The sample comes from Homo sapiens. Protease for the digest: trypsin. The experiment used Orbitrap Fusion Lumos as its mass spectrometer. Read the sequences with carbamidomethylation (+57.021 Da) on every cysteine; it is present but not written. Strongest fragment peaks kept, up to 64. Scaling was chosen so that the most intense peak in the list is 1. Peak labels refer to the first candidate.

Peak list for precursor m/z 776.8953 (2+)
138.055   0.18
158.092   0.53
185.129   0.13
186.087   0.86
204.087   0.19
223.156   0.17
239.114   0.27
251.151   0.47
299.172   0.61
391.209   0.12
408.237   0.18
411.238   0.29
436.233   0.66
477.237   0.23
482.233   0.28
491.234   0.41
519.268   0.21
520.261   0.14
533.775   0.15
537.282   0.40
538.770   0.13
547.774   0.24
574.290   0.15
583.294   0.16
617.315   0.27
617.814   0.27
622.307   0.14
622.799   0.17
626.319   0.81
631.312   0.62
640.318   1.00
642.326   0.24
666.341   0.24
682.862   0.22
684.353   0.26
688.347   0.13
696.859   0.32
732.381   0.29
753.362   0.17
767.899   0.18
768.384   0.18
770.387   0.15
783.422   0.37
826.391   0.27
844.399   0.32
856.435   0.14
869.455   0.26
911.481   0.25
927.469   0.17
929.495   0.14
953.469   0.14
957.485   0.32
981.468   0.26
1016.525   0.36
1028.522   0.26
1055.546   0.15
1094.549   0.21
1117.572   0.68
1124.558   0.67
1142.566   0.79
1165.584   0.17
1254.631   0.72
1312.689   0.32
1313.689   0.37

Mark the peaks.
158.092 is a2, 185.129 is AI internal, 186.087 is b2, 223.156 is IH-CO internal, 239.114 is HT internal, 251.151 is IH internal, 299.172 is b3, 408.237 is a4, 411.238 is y4, 436.233 is b4, 519.268 is b5-H2O, 520.261 is b5-NH3, 537.282 is b5, 631.312 is b12-H2O^2, 640.318 is b12^2, 642.326 is y7, 666.341 is b6-H2O, 684.353 is b6, 688.347 is b13-NH3^2, 696.859 is b13^2, 732.381 is b14^2, 753.362 is y8-NH3, 767.899 is precursor-H2O^2, 768.384 is precursor-NH3^2, 770.387 is y8, 783.422 is b7, 869.455 is y9, 911.481 is b8, 1016.525 is y10, 1117.572 is y11, 1124.558 is b11-H2O, 1142.566 is b11, 1254.631 is y12

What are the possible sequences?
NAIHTFVQSGSHLAA
Confidence: 0.99

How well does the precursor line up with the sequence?
-2.2 ppm, based on a calculated m/z of 776.8970.

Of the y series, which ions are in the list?
y4, y7, y8, y9, y10, y11 and y12.

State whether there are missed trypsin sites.
No missed cleavages.